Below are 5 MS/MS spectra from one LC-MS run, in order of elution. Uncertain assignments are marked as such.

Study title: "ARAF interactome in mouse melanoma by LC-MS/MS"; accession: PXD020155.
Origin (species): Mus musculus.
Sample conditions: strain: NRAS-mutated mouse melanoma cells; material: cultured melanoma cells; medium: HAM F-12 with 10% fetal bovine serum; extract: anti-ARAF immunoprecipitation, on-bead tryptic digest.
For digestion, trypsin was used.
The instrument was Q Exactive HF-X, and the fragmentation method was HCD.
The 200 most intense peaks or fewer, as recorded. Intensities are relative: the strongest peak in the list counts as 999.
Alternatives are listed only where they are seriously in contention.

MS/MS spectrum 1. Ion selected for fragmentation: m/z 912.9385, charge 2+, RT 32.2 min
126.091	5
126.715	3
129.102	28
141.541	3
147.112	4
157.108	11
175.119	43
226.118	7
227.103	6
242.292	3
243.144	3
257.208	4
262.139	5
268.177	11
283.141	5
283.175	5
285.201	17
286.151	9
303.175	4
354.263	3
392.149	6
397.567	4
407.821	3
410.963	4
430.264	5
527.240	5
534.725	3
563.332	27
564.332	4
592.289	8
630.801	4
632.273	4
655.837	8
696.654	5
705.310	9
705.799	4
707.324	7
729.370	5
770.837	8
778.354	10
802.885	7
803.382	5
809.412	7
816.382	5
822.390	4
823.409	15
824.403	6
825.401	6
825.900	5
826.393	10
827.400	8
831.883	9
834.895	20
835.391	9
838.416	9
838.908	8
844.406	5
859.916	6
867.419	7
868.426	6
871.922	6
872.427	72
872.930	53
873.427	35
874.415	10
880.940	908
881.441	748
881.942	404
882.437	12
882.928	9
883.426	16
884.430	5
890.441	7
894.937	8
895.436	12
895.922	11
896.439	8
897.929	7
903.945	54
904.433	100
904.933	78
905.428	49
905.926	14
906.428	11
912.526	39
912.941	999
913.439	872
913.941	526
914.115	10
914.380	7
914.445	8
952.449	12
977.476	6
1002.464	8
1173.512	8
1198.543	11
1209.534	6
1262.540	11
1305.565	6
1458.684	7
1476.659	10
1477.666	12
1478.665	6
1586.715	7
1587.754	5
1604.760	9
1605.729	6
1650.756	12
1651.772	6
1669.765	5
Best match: RKPM(ox)SQEEMEFIQR
Certainty: 0.90
Peak identities:
mz,ion
912.94,precursor^2+
880.94,precursor-64^2+
913.44,precursor^2+ isotope
881.44,precursor-64^2+ isotope
913.94,precursor^2+ 2nd isotope
881.94,precursor-64^2+ 2nd isotope
904.43,precursor-17^2+
904.93,precursor-17^2+ isotope
903.95,precursor-18^2+
905.43,precursor-17^2+ 2nd isotope
175.12,y1
563.33,y4
834.90,y13^2+
285.20,b2
823.41,y6
905.93,precursor-17^2+ 3rd isotope
1650.76,b13
882.44,precursor-64^2+ 3rd isotope
952.45,y7
268.18,b2-17
157.11,y1-18
1198.54,b10-64
1262.54,b10
286.15,y2-17
705.31,b11^2+
835.39,y13^2+ isotope
1604.76,y13-64
1002.46,b8
914.45,precursor^2+ 3rd isotope
770.84,y12^2+
802.89,y13-64^2+
1209.53,y9
1651.77,b13 isotope
803.38,y13-64^2+ isotope
257.21,a2
564.33,y4 isotope
303.18,y2
354.26,a3

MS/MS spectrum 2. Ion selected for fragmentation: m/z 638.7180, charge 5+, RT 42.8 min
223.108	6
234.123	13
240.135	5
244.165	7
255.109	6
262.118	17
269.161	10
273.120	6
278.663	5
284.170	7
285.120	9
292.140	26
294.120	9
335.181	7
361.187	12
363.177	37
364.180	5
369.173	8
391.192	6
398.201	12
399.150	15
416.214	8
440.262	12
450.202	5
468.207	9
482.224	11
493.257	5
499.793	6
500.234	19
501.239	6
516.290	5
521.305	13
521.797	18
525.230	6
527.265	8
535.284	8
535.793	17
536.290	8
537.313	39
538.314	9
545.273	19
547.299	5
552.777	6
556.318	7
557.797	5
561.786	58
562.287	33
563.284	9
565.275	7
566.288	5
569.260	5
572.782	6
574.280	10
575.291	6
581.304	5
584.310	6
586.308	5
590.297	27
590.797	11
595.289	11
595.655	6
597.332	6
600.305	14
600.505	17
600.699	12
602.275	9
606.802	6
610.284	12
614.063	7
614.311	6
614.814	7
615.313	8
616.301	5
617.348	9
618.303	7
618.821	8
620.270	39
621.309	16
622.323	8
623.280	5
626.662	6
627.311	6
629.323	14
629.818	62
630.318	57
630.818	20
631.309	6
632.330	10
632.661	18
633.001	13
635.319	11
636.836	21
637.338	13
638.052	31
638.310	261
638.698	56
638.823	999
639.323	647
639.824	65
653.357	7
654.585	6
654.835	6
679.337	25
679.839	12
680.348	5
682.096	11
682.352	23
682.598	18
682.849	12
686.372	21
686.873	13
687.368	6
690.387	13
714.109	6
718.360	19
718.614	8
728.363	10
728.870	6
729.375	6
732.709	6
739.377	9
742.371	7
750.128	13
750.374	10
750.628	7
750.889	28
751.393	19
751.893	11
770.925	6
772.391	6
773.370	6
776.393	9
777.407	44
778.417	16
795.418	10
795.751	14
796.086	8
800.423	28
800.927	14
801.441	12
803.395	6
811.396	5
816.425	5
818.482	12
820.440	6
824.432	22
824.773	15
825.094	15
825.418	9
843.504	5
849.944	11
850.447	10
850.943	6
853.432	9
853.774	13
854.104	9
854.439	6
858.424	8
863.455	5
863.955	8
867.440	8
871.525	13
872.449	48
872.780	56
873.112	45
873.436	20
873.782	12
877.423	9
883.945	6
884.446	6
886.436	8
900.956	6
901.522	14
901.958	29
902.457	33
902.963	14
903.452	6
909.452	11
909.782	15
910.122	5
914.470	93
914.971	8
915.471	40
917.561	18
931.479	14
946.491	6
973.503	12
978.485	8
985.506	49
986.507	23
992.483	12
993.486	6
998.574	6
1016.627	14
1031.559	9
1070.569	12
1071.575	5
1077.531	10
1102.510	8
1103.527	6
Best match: SSQGSQGSSGLEEKEVVEVTESRDKPGLNR
Certainty: 0.90
Peak identities:
mz,ion
914.47,y16^2+
872.78,y24^3+ isotope
872.45,y24^3+
873.11,y24^3+ 2nd isotope
750.89,y13^2+
800.42,y14^2+
824.43,y22^3+
636.84,y11^2+
686.37,y12^2+
751.39,y13^2+ isotope
521.80,y9^2+
621.31,y29^5+
824.77,y22^3+ isotope
800.93,y14^2+ isotope
795.75,y21^3+ isotope
637.34,y11^2+ isotope
686.87,y12^2+ isotope
853.77,y23^3+ isotope
398.20,int. DKPG
751.89,y13^2+ 2nd isotope
635.32,precursor-17^5+
849.94,y15^2+
850.45,y15^2+ isotope
795.42,y21^3+
854.10,y23^3+ 2nd isotope
853.43,y23^3+
285.12,b3-18
914.97,y16^2+ isotope
796.09,y21^3+ 2nd isotope
556.32,y5
742.37,y13-17^2+
255.11,int. SQG-18
850.94,y15^2+ 2nd isotope
854.44,y23^3+ 3rd isotope
273.12,int. SQG
586.31,y10^2+
278.66,y5^2+

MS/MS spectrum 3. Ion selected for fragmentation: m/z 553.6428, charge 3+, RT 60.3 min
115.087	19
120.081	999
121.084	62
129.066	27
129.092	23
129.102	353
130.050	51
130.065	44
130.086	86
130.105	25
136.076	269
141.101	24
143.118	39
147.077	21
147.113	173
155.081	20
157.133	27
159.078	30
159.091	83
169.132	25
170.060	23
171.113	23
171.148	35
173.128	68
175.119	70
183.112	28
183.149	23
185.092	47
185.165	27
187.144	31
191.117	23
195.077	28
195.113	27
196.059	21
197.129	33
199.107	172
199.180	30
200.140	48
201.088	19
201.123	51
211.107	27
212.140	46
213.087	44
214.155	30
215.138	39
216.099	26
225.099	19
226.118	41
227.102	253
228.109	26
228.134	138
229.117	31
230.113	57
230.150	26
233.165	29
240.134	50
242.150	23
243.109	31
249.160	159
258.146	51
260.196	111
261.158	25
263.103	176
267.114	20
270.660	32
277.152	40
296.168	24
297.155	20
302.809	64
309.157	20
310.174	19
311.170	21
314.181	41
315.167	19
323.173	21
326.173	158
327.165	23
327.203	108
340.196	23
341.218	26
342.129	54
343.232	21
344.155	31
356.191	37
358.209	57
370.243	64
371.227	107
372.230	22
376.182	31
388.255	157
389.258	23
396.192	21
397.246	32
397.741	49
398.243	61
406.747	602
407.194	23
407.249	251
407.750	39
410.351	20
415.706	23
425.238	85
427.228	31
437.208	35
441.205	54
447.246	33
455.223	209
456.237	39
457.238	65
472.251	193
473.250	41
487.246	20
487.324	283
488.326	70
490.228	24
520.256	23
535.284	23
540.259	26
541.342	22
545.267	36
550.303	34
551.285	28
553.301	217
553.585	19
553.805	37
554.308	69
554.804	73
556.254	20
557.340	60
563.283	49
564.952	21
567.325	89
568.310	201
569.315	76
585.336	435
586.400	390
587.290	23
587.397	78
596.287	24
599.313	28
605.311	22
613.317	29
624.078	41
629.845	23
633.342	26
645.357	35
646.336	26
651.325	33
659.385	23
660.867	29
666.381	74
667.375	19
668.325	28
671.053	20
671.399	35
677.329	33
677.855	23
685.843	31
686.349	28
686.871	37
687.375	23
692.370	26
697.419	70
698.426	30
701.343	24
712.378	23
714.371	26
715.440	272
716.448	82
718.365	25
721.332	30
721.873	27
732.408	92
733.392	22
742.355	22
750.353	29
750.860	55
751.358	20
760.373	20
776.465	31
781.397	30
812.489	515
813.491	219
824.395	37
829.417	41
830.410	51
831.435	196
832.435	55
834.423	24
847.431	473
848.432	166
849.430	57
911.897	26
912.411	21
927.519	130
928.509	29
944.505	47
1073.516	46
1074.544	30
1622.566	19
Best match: KTQNLFDPEVVQIK
Certainty: 0.99
Peak identities:
mz,ion
120.08,immonium F
406.75,y7^2+
812.49,y7
847.43,b7
585.34,b5
129.10,y1-18
487.32,y4
715.44,y6
227.10,int. PE
407.25,y7^2+ isotope
813.49,y7 isotope
553.30,int. PEVVQ
455.22,b4-17
568.31,b5-17
472.25,b4
263.10,int. FD
147.11,y1
199.11,int. PE-28
848.43,b7 isotope
326.17,int. PEV
388.26,y3
228.13,int. NL
927.52,y8
260.20,y2
327.20,int. VVQ
371.23,y3-17
732.41,b6
567.33,b5-18
130.09,y1-17
425.24,int. PEVV
716.45,y6 isotope
569.32,b5-17 isotope
666.38,int. PEVVQI
697.42,y6-18
488.33,y4 isotope
554.31,int. PEVVQ isotope
457.24,int. TQNL
370.24,y3-18
121.08,immonium F isotope
557.34,a5
849.43,b7 2nd isotope
230.11,int. TQ
358.21,b3
342.13,int. DPE
830.41,b7-17
201.12,int. EV-28
397.74,y7-18^2+
200.14,int. NL-28
185.09,int. DP-28
1073.52,b9
212.14,b2-18
213.09,int. DP
829.42,b7-18
407.75,y7^2+ 2nd isotope
356.19,int. QNL
229.12,int. EV
344.16,int. TQN
243.11,int. QN
698.43,y6-18 isotope
214.16,int. QI-28
233.17,int. LF-28
211.11,int. EV-18
230.15,b2
341.22,int. VQI
261.16,int. LF
490.23,int. NLFD
340.20,b3-18
415.71,b7-17^2+
242.15,int. QI
389.26,y3 isotope
372.23,y3-17 isotope

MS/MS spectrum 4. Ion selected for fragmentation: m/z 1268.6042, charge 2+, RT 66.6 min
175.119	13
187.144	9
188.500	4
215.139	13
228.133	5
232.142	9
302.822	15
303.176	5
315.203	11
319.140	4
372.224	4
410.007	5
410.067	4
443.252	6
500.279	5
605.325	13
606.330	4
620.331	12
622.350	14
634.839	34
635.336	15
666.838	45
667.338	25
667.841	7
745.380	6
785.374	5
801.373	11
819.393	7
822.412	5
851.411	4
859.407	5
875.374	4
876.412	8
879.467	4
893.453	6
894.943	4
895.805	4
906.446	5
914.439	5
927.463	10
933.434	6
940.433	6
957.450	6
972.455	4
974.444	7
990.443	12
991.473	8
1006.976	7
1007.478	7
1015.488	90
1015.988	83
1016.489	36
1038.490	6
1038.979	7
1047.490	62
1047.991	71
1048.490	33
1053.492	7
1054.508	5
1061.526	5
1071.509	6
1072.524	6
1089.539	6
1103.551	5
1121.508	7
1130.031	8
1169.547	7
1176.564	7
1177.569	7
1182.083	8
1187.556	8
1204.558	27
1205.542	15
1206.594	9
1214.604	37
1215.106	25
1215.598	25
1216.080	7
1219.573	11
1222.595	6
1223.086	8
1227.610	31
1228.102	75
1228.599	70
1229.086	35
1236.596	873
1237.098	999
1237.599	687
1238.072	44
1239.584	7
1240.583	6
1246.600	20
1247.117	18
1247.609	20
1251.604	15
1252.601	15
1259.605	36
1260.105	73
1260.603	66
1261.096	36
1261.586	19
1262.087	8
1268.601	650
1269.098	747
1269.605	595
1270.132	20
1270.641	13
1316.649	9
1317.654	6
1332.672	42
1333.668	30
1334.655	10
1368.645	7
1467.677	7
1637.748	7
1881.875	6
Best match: TIIDMSSANGVDYVIM(ox)GMPHRGR
Certainty: 0.55
Alternative assignments: TIIDMSSANGVDYVIMGM(ox)PHRGR (confidence 0.35)
Same sequence; the site is what is uncertain.
Peak identities for the first candidate:
mz,ion
1015.49,y19-64^2+
1015.99,y19-64^2+ isotope
1260.11,precursor-17^2+
1047.99,y19^2+ isotope
1260.60,precursor-17^2+ isotope
1047.49,y19^2+
666.84,y11^2+
1332.67,y11
1261.10,precursor-17^2+ 2nd isotope
1016.49,y19-64^2+ 2nd isotope
1259.61,precursor-18^2+
634.84,y11-64^2+
1048.49,y19^2+ 2nd isotope
1333.67,y11 isotope
1204.56,b12
667.34,y11^2+ isotope
1261.59,precursor-17^2+ 3rd isotope
635.34,y11-64^2+ isotope
622.35,y5
215.14,b2
605.33,y5-17
175.12,y1
990.44,b10
801.37,b8-18
187.14,a2
232.14,y2
819.39,b8
1177.57,a12 isotope
1053.49,y9-17
667.84,y11^2+ 2nd isotope
1176.56,a12
893.45,y8-64
1038.49,y19-18^2+
933.43,b9
1071.51,b11-18
443.25,b4
940.43,y8-17
957.45,y8
1089.54,b11
859.41,y15^2+
1061.53,a11
972.46,b10-18
606.33,y5-17 isotope
894.94,y16^2+

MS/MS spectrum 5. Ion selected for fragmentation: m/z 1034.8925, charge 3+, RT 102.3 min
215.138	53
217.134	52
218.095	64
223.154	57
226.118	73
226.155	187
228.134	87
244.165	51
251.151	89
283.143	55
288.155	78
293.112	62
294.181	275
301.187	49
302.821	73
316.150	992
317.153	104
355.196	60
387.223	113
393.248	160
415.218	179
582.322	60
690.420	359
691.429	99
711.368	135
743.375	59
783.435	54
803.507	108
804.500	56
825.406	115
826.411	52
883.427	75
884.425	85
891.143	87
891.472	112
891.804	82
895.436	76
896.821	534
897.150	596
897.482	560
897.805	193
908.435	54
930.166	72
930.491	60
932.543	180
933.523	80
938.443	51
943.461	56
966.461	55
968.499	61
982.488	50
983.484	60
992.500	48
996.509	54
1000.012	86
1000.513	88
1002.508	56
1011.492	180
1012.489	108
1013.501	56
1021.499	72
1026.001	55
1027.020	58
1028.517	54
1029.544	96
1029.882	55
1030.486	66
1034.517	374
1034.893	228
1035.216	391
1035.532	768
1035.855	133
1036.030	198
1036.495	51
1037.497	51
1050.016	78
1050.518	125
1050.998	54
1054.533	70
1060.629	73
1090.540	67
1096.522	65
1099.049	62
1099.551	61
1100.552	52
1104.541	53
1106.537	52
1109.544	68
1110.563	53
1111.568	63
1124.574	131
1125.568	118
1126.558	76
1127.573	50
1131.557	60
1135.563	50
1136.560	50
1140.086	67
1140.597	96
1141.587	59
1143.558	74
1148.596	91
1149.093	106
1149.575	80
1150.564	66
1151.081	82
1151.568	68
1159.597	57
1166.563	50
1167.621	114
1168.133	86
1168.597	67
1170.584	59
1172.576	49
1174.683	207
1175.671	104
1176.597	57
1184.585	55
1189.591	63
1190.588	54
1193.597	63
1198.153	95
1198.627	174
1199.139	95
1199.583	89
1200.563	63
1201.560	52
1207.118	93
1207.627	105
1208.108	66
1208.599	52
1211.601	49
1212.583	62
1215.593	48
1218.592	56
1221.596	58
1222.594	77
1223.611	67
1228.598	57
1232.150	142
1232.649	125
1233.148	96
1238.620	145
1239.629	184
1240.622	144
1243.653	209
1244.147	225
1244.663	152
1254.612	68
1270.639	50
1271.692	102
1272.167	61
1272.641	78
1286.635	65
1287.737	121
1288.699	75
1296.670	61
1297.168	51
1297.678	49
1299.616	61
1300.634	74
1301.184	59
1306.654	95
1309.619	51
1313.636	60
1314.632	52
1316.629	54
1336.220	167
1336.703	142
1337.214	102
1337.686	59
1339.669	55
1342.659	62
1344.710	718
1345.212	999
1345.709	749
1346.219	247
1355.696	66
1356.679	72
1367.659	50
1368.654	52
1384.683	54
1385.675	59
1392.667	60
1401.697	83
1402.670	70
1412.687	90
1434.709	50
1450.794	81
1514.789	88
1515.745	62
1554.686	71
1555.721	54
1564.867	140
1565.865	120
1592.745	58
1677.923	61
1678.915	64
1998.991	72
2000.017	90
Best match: SDLVPKENLENWLNYLNKELPTVVFK
Certainty: 0.99
Peak identities:
mz,ion
1345.21,y22^2+ isotope
316.15,b3
1345.71,y22^2+ 2nd isotope
1344.71,y22^2+
690.42,y6
294.18,y2
1346.22,y22^2+ 3rd isotope
1034.89,precursor^3+
1174.68,y10
1239.63,b11
932.54,y8
415.22,b4
1198.63,b20-17^2+
1336.22,y22-17^2+
393.25,y3
1240.62,b11 isotope
1232.15,y20^2+
1564.87,y13
711.37,int. PKENLE
1232.65,y20^2+ isotope
1565.87,y13 isotope
1167.62,y19^2+
387.22,a4
803.51,y7
1207.63,b20^2+ isotope
317.15,b3 isotope
691.43,y6 isotope
1233.15,y20^2+ 2nd isotope
1199.14,b20-17^2+ isotope
1207.12,b20^2+
1168.13,y19^2+ isotope
1450.79,y24^2+
288.16,a3
1222.59,b11-17
1060.63,y9
1150.56,b19^2+
1355.70,b23^2+
355.20,int. PKE
582.32,int. PKENL
1221.60,b11-18
908.44,b15^2+